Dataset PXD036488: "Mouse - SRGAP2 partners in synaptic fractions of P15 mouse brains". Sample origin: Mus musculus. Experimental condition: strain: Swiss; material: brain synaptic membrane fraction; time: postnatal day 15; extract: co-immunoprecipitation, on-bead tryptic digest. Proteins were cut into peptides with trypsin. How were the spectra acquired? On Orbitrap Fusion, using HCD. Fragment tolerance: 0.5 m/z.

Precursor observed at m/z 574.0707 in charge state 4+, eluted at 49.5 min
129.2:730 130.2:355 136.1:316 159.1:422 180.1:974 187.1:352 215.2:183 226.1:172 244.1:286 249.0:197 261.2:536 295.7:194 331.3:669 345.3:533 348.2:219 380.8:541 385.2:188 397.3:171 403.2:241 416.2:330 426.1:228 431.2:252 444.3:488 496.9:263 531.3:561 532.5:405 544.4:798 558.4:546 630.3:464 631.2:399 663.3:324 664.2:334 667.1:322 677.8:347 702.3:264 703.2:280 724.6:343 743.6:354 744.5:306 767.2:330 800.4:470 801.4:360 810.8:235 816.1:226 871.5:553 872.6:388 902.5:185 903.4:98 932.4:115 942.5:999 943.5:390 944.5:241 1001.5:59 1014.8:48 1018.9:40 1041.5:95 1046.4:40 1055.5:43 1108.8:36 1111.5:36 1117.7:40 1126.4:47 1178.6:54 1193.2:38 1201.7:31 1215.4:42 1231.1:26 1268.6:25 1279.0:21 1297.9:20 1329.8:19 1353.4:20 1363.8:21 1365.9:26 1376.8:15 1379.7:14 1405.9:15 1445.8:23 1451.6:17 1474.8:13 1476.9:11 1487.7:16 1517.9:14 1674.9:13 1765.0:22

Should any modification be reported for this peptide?
The answer is yes: oxidation on M2.

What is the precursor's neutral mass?
2292.254 Da, the result of (m/z minus 1.00728) times 4.

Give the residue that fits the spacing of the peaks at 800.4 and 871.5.
Gap 71.1: alanine (A), residue mass 71.0.

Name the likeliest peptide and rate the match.
* LM[+15.9949]STVDPKLNHVAAGLVSPSLK - 99%

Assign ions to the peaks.
942.5,y10
544.4,y16³⁺
531.3,y5
871.5,y9
558.4,b10²⁺
380.8,b7²⁺
261.2,b2
444.3,y4
800.4,y8
630.3,y6
943.5,y10 iso1
872.6,y9 iso1
743.6,y7
663.3,b6
244.1,b2-NH3
431.2,b4-H2O
816.1,y16²⁺
348.2,b3
1041.5,y11
1001.5,b9
1178.6,y12
1405.9,y14

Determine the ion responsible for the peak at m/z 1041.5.
Peak m/z 1041.5 -> y11: the last 11 residues (VAAGLVSPSLK), charge 1+.